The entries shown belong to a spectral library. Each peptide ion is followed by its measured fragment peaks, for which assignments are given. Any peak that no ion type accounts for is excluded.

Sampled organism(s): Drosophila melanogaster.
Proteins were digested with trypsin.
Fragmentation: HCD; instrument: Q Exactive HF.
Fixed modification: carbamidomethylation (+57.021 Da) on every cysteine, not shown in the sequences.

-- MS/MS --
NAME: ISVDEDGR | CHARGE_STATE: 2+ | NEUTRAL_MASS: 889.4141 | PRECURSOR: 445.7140
|m/e|Intensity|assignment|
|:---|:---|:---|
|72.081|386|V immonium|
|84.045|15|E-H2O immonium|
|86.097|1000|L/I immonium|
|102.055|13|E immonium|
|158.092|19|y1-NH3|
|159.113|90|int. SV-CO|
|173.129|163|a2|
|175.119|29|y1|
|187.108|56|int. SV|
|201.123|126|b2|
|232.140|181|y2|
|245.075|17|int. DE|
|347.167|28|y3|
|476.210|108|y4|
|591.240|167|y5|
|690.310|100|y6|
|777.337|99|y7|
P(correct): 0.99

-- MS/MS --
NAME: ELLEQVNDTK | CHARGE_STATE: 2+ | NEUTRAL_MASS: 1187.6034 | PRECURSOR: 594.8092
|m/e|Intensity|assignment|
|:---|:---|:---|
|84.045|130|E-H2O immonium|
|84.081|152|K-NH3 immonium|
|86.097|1000|L/I immonium|
|101.071|75|Q immonium|
|102.055|113|a1|
|129.103|215|y1-H2O|
|130.086|132|y1-NH3|
|147.113|226|y1|
|215.139|709|a2|
|225.122|106|b2-H2O|
|243.134|456|b2|
|248.160|216|y2|
|338.207|95|b3-H2O|
|363.187|73|y3|
|371.191|72|int. LEQ|
|460.204|34|y4-NH3|
|477.230|232|y4|
|576.298|282|y5|
|585.800|87|parent-H2O(2+)|
|686.347|57|y6-H2O|
|687.334|150|y6-NH3|
|704.358|232|y6|
|815.389|90|y7-H2O|
|833.402|264|y7|
|946.481|262|y8|
P(correct): 0.99

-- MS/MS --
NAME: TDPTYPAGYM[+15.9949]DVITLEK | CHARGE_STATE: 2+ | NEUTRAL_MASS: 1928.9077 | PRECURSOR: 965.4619
|m/e|Intensity|assignment|
|:---|:---|:---|
|136.076|258|Y immonium|
|147.113|62|y1|
|171.113|142|int. PT-CO|
|181.097|552|int. PT-H2O|
|199.108|232|int. PT|
|258.146|44|y2-H2O|
|296.125|91|b3-H2O|
|344.159|286|int. PTY-H2O|
|362.172|69|int. PTY|
|397.171|395|b4-H2O|
|415.184|129|b4|
|490.289|77|y4|
|560.234|290|b5-H2O|
|578.247|166|b5|
|603.375|43|y5|
|644.847|40|y12-CH4SO(2+)|
|676.844|312|y12(2+)|
|758.372|155|y13(2+)|
|817.470|41|y7|
|857.431|75|y15(2+)|
|1120.585|90|y10-CH4SO|
|1288.688|624|y12-CH4SO|
|1352.674|1000|y12|
P(correct): 0.99

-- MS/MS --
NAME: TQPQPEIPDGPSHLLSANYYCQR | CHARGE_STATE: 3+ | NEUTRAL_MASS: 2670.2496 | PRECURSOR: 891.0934
|m/e|Intensity|assignment|
|:---|:---|:---|
|198.124|254|int. QP-CO|
|199.108|36|int. PE-CO|
|209.091|34|int. PE-H2O|
|226.119|964|int. QP|
|227.101|317|int. PE|
|230.113|411|b2|
|340.186|311|int. PEI|
|452.215|137|int. PQPE|
|463.212|34|y3|
|552.265|175|int. PEIPD|
|565.298|147|int. PQPEI|
|626.266|37|y4|
|681.314|36|b6|
|789.335|43|y5|
|824.877|38|y14-NH3(2+)|
|833.399|213|y14(2+)|
|833.903|268|y14(2+)+i|
|903.372|133|y6|
|930.420|63|y16-H2O(2+)|
|939.435|824|y16(2+)|
|974.420|125|y7|
|995.973|174|y17(2+)|
|1061.459|338|y8|
|1100.520|122|y19-NH3(2+)|
|1109.026|1000|y19(2+)|
|1174.534|398|y9|
|1221.583|150|y21(2+)|
|1287.607|209|y10|
|1424.677|48|y11|
|1665.762|271|y14|
|1877.870|373|y16|
P(correct): 0.99